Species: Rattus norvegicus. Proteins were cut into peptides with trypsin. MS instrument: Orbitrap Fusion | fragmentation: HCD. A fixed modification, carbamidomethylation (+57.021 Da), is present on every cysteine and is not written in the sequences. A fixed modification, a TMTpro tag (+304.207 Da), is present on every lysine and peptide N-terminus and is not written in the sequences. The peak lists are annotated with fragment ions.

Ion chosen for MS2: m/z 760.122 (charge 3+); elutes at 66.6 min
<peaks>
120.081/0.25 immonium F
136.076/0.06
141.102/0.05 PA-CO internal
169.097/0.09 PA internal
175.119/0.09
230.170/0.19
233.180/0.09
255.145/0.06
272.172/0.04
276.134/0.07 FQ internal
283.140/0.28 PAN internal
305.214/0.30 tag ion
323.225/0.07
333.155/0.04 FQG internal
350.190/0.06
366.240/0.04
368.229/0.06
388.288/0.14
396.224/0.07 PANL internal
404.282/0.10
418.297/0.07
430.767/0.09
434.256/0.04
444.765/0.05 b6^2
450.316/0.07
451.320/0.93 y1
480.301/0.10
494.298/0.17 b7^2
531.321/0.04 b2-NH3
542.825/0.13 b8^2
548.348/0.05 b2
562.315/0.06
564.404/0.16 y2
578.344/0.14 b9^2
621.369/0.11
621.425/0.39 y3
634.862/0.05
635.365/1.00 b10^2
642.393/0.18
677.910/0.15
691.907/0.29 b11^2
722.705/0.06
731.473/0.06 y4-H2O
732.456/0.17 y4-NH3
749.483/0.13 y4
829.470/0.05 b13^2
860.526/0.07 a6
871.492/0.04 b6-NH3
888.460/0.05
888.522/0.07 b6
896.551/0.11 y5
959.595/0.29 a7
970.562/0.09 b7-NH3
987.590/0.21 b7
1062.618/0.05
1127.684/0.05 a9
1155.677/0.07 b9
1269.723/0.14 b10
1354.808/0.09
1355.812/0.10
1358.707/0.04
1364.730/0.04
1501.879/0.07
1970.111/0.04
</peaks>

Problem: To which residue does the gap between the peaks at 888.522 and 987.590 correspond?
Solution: A difference of 99.068 is observed; it matches valine (V), residue mass 99.068.

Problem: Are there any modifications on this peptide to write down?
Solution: No reportable modification.

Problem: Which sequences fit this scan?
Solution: SRPGSVVPANLFQGIK
Assignment confidence: 99%

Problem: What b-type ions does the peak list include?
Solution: b2, b6, b7, b8, b9, b10, b11 and b13.

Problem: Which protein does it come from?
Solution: Ubiquitin carboxyl-terminal hydrolase (Usp33, F1LPJ7), residues 211 to 226; it is shared, with other genes numbering 1.

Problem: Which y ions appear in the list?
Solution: y1, y2, y3, y4 and y5.